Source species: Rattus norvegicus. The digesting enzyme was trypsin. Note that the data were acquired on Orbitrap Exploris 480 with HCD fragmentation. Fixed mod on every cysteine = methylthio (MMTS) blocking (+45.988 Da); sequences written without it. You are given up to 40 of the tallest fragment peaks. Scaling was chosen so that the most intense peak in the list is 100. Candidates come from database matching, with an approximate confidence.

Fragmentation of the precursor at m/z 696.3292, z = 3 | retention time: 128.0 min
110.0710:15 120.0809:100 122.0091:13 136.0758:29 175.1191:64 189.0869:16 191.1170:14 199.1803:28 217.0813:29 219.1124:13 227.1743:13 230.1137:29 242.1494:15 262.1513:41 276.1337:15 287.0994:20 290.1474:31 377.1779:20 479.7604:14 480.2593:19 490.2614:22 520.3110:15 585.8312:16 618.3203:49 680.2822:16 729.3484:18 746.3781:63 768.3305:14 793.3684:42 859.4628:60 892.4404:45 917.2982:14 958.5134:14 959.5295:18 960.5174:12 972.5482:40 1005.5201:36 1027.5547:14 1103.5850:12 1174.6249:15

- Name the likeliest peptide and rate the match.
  {"SEFQEFCPTILQQLDSR": "secure"}

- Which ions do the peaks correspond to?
  175.1191 = y1 +R, 262.1513 = y2 +S, 377.1779 = y3 +D, 490.2614 = y4 +L, 618.3203 = y5 +Q, 746.3781 = y6 +Q, 859.4628 = y7 +L, 972.5482 = y8 +I, 585.8312 = y10^2 +PT, 217.0813 = b2 +SE, 729.3484 = y6-NH3, 189.0869 = a2, 199.1803 = int IL-CO, 227.1743 = int IL, 242.1494 = int LQ, 276.1337 = int FQ, 120.0809 = imm F

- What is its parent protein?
  Metal cation symporter ZIP14 (Slc39a14, A0A8I6ABU1), residues 111 to 127.

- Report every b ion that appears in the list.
  b2.

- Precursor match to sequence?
  Error +7.6 ppm vs. calculated m/z 696.3239.

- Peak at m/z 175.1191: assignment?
  The annotation at m/z 175.1191 is y1, which stands for the last residue (R), charge 1+.